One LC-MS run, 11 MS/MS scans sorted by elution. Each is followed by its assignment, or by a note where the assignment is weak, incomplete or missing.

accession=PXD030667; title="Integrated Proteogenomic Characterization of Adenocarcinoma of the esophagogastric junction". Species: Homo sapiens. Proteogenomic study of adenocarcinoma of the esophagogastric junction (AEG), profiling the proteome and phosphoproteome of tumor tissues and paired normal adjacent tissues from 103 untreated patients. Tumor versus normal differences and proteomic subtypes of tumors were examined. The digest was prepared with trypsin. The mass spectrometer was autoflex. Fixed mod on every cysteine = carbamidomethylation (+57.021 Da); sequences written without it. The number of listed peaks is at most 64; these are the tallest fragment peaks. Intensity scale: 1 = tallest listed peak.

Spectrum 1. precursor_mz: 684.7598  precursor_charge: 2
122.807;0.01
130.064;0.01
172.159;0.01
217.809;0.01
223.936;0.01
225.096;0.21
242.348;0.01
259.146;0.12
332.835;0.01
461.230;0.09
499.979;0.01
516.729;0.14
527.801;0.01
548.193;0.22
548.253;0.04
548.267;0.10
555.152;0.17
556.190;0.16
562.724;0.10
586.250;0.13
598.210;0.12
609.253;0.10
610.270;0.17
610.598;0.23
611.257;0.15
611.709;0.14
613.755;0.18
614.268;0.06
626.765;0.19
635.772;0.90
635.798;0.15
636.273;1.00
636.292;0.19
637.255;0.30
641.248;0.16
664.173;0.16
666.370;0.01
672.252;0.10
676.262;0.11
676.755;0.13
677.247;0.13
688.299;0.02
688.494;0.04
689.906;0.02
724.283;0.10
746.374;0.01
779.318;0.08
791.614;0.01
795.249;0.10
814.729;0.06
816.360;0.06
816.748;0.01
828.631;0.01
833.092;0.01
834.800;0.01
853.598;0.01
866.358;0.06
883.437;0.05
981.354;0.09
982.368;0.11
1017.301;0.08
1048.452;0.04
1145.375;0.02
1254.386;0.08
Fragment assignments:
461.23 → y4
548.27 → y5
981.35 → y8
641.25 → y10++
225.10 → b2
555.15 → b4
611.71 → b10++
562.72 → b10-H3PO4++
635.77 → precursor-H3PO4++
676.26 → precursor-NH3++
636.27 → precursor-H3PO4++ M+1
Shortlist:
#1 SHYS[Phospho]HESGEQK | favoured, 75%
#2 SHY[Phospho]SHESGEQK | outside chance, 20%
Neutral mass: 1367.505 Da

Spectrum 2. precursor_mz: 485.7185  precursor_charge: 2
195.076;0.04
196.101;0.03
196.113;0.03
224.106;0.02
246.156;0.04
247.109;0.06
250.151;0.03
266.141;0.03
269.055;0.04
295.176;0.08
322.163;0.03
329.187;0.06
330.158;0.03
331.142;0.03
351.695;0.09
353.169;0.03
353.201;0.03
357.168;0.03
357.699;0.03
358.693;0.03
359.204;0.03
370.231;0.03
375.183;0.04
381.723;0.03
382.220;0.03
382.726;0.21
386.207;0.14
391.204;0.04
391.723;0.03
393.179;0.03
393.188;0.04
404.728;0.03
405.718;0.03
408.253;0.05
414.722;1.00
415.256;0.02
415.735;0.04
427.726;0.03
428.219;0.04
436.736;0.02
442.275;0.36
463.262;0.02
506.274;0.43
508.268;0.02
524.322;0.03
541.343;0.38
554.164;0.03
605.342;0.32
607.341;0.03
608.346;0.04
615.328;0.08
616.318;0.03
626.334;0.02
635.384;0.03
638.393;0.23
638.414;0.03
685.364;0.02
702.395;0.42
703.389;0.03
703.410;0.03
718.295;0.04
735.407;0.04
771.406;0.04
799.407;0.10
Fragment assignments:
246.16 → y2
393.19 → y3
506.27 → y4
605.34 → y5
702.40 → y6
269.06 → b2
442.28 → y4-CH4SO
541.34 → y5-CH4SO
638.39 → y6-CH4SO
685.36 → y6-NH3
436.74 → precursor-H3PO4++
Shortlist:
#1 TS[Phospho]PVIM[Oxidation]AR | probable, 95%
Share of listed intensity explained: 42% | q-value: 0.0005 | Neutral mass: 969.422 Da

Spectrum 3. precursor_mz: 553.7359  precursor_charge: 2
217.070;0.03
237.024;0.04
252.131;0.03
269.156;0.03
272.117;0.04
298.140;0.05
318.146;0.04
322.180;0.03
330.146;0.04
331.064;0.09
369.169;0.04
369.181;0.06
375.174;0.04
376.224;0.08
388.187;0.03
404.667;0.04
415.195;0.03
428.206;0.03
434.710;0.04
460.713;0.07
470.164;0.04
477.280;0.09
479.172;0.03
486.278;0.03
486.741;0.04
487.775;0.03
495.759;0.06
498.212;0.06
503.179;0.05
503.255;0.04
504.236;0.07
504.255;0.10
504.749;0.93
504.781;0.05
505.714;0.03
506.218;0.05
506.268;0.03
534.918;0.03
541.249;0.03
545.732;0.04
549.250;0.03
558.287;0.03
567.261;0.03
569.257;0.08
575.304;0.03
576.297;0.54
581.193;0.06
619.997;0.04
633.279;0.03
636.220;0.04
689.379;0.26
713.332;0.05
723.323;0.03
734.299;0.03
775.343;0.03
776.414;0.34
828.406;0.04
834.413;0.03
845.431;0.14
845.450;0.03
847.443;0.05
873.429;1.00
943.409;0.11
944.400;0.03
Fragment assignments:
576.30 → y6
689.38 → y7
776.41 → y8
943.41 → y9
331.06 → b2
558.29 → y6-H2O
845.43 → y9-H3PO4
633.28 → b6-H3PO4
504.75 → precursor-H3PO4++
Shortlist:
#1 YS[Phospho]SLAEAASK | secure, 99%
Share of listed intensity explained: 42% | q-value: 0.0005 | Neutral mass: 1105.457 Da

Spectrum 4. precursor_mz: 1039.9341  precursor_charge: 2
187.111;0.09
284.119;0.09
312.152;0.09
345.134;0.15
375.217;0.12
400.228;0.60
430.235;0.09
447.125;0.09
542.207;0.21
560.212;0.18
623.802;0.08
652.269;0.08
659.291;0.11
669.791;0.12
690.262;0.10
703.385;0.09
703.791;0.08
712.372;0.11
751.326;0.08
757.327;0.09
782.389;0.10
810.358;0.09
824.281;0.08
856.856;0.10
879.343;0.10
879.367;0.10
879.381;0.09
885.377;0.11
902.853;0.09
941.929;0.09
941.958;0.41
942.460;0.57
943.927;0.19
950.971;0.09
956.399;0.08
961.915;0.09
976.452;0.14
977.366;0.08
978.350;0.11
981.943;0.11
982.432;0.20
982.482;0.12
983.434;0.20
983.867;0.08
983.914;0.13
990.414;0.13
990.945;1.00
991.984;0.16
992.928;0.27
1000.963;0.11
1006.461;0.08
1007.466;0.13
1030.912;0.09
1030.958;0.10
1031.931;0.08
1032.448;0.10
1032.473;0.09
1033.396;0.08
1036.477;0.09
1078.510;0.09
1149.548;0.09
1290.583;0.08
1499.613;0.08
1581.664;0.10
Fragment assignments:
400.23 → y3
652.27 → y5
810.36 → y7
977.37 → y8
703.79 → y12++
560.21 → b5
712.37 → y7-H3PO4
879.37 → y8-H3PO4
1007.47 → y9-H3PO4
1078.51 → y10-H3PO4
751.33 → y13-H2O++
542.21 → b5-H2O
885.38 → b8-H2O
1581.66 → b15-H3PO4
990.95 → precursor-H3PO4++
1030.91 → precursor-H2O++
Shortlist:
#1 SIDDEITEAKS[Phospho]GTAT[Phospho]PQR | favoured, 80%
#2 SIDDEITEAKS[Phospho]GT[Phospho]ATPQR | outside chance, 5%
Neutral mass: 2077.854 Da

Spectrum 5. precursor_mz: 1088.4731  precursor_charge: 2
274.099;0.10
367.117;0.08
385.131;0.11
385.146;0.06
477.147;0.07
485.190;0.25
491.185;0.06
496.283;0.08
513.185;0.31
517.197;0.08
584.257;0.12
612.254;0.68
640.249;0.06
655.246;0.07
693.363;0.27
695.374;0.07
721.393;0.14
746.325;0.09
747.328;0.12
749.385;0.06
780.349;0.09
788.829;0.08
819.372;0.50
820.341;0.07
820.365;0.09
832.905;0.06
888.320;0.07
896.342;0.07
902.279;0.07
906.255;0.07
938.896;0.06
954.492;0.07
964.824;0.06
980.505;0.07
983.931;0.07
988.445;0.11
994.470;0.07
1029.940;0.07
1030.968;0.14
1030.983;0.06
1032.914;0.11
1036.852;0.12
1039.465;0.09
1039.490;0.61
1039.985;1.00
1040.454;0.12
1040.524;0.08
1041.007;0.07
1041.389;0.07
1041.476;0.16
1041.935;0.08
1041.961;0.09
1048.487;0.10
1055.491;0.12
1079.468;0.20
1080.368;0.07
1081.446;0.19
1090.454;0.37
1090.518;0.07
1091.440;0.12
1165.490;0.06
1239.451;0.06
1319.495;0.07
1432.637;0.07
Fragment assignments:
746.33 → y7
988.45 → y9
496.28 → b4
896.34 → y17-H2O++
693.36 → b7-H3PO4
1090.52 → b11-H3PO4
1039.49 → precursor-H3PO4++
1079.47 → precursor-H2O++
1039.99 → precursor-H3PO4++ M+1
Shortlist:
#1 RPLEAGS[Phospho]PGQDLEPACDGAR | uncertain, 60%
Neutral mass: 2174.932 Da

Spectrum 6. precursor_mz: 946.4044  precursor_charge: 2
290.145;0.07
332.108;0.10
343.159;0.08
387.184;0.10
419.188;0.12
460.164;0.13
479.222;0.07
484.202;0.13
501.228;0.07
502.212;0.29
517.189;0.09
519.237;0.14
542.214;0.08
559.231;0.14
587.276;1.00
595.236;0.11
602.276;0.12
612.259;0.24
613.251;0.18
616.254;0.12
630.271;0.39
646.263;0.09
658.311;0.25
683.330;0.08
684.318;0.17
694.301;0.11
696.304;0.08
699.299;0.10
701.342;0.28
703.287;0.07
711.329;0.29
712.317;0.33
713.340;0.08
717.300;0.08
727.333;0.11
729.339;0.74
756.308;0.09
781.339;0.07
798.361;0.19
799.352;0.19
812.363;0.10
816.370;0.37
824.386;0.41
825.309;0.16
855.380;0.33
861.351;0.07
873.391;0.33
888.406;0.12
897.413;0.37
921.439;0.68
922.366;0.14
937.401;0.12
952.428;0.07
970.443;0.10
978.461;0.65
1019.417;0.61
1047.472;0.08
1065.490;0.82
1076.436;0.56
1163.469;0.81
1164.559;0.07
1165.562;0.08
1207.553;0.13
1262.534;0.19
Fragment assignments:
1076.44 → y10
1163.47 → y11
781.34 → y15++
501.23 → b5
729.34 → b7
816.37 → b8
978.46 → y10-H3PO4
1065.49 → y11-H3PO4
484.20 → b5-NH3
711.33 → b7-H2O
712.32 → b7-NH3
798.36 → b8-H2O
799.35 → b8-NH3
701.34 → a7
897.41 → precursor-H3PO4++
937.40 → precursor-H2O++
Shortlist:
#1 DSQGLLDSSLM[Oxidation]AS[Phospho]GTASR | outside chance, 35%
#2 DSQGLLDSSLM[Oxidation]ASGTAS[Phospho]R | outside chance, 10%
#3 DSQGLLDSSLM[Oxidation]ASGT[Phospho]ASR | outside chance, 5%
#4 DSQGLDLSSLM[Oxidation]AS[Phospho]GTASR | outside chance, 5%
Neutral mass: 1890.794 Da

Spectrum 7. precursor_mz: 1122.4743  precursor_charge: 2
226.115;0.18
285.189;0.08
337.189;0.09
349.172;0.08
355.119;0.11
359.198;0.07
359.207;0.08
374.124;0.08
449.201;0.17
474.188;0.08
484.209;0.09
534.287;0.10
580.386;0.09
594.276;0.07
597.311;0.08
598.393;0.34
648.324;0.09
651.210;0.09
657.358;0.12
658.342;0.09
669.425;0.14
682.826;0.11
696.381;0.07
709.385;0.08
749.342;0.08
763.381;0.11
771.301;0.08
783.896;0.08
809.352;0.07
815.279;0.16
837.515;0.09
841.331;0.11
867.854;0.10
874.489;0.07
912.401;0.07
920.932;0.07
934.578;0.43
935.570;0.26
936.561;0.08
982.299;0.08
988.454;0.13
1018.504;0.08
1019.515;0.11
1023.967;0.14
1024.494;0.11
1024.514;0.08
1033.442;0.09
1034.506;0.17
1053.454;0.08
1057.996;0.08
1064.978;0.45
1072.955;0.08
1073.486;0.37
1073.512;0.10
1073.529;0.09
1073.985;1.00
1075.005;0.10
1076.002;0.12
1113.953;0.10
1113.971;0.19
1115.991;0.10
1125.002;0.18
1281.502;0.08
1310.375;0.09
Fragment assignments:
598.39 → y5
669.43 → y6
837.52 → y8
1310.38 → b10
484.21 → b4-H3PO4
651.21 → b5-H3PO4
1073.49 → precursor-H3PO4++
1113.95 → precursor-NH3++
Shortlist:
#1 RES[Phospho]ES[Phospho]ESDETPPAAPQLIK | favoured, 65%
#2 RES[Phospho]ESES[Phospho]DETPPAAPQLIK | outside chance, 15%
Neutral mass: 2242.934 Da

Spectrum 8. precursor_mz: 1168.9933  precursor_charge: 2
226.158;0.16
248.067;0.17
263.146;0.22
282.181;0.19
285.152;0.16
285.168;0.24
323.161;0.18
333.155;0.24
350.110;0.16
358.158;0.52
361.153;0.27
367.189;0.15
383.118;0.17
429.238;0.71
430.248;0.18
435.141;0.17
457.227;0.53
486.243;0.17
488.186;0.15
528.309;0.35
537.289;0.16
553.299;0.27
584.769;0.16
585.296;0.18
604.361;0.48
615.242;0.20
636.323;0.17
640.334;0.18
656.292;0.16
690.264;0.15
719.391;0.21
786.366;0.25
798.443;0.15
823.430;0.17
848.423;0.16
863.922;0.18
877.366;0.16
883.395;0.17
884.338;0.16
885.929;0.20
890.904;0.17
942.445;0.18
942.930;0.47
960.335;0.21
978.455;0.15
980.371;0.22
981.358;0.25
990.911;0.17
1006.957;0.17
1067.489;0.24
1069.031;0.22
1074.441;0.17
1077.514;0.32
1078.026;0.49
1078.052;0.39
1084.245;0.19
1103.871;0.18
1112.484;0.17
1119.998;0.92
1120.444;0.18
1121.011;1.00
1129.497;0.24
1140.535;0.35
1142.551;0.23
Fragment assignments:
604.36 → y5
719.39 → y6
848.42 → y7
1140.54 → y9
884.34 → y14++
358.16 → b3
457.23 → b4
981.36 → b8
883.40 → b8-H3PO4
1120.00 → precursor-H3PO4++
Shortlist:
#1 DIEVLS[Phospho]EDTDYEEDEVTKK | uncertain, 60%
#2 DIEVLSEDT[Phospho]DYEEDEVTKK | outside chance, 30%
Neutral mass: 2335.972 Da

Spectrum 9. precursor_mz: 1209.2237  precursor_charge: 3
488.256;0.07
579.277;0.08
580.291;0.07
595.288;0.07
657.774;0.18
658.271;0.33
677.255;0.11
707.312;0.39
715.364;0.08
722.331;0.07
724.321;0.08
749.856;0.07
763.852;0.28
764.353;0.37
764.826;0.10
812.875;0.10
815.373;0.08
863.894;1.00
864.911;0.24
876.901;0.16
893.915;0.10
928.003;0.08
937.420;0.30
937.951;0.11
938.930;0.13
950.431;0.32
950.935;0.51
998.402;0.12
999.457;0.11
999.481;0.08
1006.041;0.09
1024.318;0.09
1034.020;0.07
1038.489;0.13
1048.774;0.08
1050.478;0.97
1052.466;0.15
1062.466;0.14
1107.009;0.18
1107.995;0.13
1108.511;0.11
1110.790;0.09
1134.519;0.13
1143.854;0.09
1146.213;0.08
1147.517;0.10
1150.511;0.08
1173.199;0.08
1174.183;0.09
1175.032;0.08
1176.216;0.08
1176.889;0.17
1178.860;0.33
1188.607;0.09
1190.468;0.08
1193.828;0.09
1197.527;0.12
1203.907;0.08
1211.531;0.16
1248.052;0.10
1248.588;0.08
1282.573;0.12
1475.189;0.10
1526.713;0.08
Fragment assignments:
722.33 → y7
1062.47 → y10
815.37 → y16++
863.89 → y17++
937.42 → y18++
1050.48 → y20++
1107.01 → y21++
1475.19 → y28++
677.26 → b6
998.40 → b9
657.77 → b12++
707.31 → b13++
1526.71 → b14
763.85 → b14++
876.90 → b16++
950.43 → b17++
1147.52 → b21++
1282.57 → b24++
1038.49 → b19-H2O++
1034.02 → b20-H3PO4++
764.35 → b14++ M+1
950.94 → b17++ M+1
Shortlist:
#1 S[Phospho]LHTASPSHSTQVLPEFPPAEAQAPDQTDSSGQK | uncertain, 40%
#2 SLHTAS[Phospho]PSHSTQVLPEFPPAEAQAPDQTDSSGQK | outside chance, 35%
#3 SLHT[Phospho]ASPSHSTQVLPEFPPAEAQAPDQTDSSGQK | outside chance, 10%
Neutral mass: 3624.649 Da

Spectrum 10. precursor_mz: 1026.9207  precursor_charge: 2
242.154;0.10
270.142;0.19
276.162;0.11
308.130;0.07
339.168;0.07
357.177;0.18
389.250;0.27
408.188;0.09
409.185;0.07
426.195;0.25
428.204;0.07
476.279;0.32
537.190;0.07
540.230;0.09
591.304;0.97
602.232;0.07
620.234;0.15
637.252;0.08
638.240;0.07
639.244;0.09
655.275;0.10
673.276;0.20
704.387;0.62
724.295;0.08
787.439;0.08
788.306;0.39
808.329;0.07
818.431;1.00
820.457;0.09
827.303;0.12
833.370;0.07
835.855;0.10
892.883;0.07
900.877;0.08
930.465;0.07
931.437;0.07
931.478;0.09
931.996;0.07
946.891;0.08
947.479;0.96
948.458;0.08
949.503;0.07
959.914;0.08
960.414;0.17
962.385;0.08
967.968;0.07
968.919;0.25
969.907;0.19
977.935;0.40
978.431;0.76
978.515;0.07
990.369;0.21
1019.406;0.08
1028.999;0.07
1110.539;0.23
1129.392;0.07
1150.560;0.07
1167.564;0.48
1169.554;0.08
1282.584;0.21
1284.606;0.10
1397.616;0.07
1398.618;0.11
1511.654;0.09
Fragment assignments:
276.16 → y2
389.25 → y3
476.28 → y4
591.30 → y5
704.39 → y6
818.43 → y7
947.48 → y8
1110.54 → y9
1167.56 → y10
1282.58 → y11
1397.62 → y12
1511.65 → y13
930.47 → y8-NH3
270.14 → b3-H2O
357.18 → b4-H3PO4
673.28 → b7-H3PO4
788.31 → b8-H3PO4
977.94 → precursor-H3PO4++
978.43 → precursor-H3PO4++ M+1
1398.62 → y12 M+1
Shortlist:
#1 SSLS[Phospho]SNDDGYENIDSLTR | uncertain, 45%
#2 S[Phospho]SLSSNDDGYENIDSLTR | outside chance, 25%
#3 SS[Phospho]LSSNDDGYENIDSLTR | outside chance, 20%
#4 SSLSS[Phospho]NDDGYENIDSLTR | outside chance, 10%
Neutral mass: 2051.827 Da

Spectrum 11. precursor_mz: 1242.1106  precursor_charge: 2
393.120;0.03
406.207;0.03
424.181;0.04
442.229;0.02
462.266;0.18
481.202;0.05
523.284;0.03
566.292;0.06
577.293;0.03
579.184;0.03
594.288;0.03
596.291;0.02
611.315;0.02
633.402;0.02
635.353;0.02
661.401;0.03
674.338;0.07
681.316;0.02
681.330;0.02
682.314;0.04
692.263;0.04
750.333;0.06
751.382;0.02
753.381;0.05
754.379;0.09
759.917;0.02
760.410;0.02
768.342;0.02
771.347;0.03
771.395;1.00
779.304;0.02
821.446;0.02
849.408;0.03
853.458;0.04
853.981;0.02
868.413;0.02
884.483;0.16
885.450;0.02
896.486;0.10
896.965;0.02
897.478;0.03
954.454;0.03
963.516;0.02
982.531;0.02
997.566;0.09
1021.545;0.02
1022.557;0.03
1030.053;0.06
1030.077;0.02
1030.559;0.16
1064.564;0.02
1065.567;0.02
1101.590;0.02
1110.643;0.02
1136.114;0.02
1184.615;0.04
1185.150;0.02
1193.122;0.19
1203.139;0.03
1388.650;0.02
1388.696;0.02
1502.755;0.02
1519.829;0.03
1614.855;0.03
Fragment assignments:
462.27 → y4
577.29 → y5
674.34 → y6
771.40 → y7
884.48 → y8
997.57 → y9
1110.64 → y10
759.92 → y14++
896.49 → y17++
1030.05 → y20++
579.18 → b6
692.26 → b7
779.30 → b8
753.38 → y7-H2O
754.38 → y7-NH3
1021.55 → y20-NH3++
1064.56 → y21-H3PO4++
424.18 → b5-H3PO4
481.20 → b6-H3PO4
594.29 → b7-H3PO4
681.32 → b8-H3PO4
768.34 → b9-H3PO4
954.45 → b11-H3PO4
1388.70 → b15-H3PO4
751.38 → b16-H3PO4++
1614.86 → b17-H3PO4
1193.12 → precursor-H3PO4++
393.12 → internal-AS[Phospho]PG
442.23 → internal-PGLSS
661.40 → internal-PSHLLL
Shortlist:
#1 [Acetyl]-GSAS[Phospho]PGLSSVSPSHLLLPPDTVSR | probable, 90%
#2 [Acetyl]-GS[Phospho]ASPGLSSVSPSHLLLPPDTVSR | outside chance, 5%
Share of listed intensity explained: 71% | Neutral mass: 2482.207 Da